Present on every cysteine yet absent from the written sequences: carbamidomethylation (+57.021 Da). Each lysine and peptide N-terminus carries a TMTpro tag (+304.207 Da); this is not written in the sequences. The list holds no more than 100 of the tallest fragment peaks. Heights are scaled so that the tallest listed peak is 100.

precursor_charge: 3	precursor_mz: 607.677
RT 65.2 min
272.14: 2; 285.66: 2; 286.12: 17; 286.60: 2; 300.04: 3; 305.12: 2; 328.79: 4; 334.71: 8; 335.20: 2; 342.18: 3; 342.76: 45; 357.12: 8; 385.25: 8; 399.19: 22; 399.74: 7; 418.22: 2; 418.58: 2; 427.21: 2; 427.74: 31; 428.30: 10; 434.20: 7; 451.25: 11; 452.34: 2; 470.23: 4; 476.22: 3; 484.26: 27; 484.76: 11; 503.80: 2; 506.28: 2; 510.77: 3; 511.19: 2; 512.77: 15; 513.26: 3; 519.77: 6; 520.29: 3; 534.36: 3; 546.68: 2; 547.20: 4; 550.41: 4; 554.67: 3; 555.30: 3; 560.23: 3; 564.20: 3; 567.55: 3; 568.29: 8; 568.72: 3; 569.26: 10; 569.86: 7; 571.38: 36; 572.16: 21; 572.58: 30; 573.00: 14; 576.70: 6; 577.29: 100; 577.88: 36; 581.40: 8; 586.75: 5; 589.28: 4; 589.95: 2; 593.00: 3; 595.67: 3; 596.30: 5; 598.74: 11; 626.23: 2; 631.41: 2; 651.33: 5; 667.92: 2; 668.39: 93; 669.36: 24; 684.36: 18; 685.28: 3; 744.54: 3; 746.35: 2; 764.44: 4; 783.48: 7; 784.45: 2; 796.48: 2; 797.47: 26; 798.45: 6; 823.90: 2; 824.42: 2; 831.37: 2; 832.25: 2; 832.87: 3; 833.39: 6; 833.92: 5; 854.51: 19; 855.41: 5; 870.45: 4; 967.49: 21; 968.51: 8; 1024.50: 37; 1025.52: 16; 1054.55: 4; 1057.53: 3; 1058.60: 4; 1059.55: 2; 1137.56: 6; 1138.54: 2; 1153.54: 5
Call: EHLLGPSDPPSLVR, 99%
Formula: C75[13C]7H134N20[15N]2O24 | Theoretical neutral mass: 1820.0117 Da | Explained intensity: 64% | Bonds covered: 9 of 13 | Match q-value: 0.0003 | From protein: Putative integral membrane protein (KY5_2710, A0A291Q851) | Protein positions: 627-640 | Observed mass: 1820.009 Da
Ions assigned: y5 at 571.38, y6 at 668.39, y7 at 783.48, y8 at 870.45, y9 at 967.49, y9++ at 484.26, y10 at 1024.50, y10++ at 512.77, y11 at 1137.56, y11++ at 569.26, b1 at 434.20, b3 at 684.36, b3++ at 342.76, b4 at 797.47, b4++ at 399.19, b5 at 854.51, b5++ at 427.74, b7++ at 519.77, b8 at 1153.54, b8++ at 577.29, b13++ at 823.90, y6-NH3 at 651.33, b8-H2O++ at 568.29, b2++ or y5++ at 286.12, y6 isotope at 669.36, b3 isotope at 685.28, y7 isotope at 784.45, b4 isotope at 798.45, b5 isotope at 855.41, y9 isotope at 968.51, y10 isotope at 1025.52, y11 isotope at 1138.54

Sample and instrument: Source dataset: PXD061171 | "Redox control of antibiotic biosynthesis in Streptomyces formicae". In terms of species, the sample is from Streptomyces formicae. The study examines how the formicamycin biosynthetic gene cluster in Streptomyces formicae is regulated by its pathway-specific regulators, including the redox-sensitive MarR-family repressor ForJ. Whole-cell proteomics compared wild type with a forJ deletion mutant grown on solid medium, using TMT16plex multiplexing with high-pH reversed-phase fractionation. Recorded for this sample: material: whole-cell biomass; medium: SFM agar; time: 5 days growth. Proteolysis: trypsin. Acquisition: CID on Orbitrap Eclipse. Expect fragment mass errors of up to 0.5 m/z.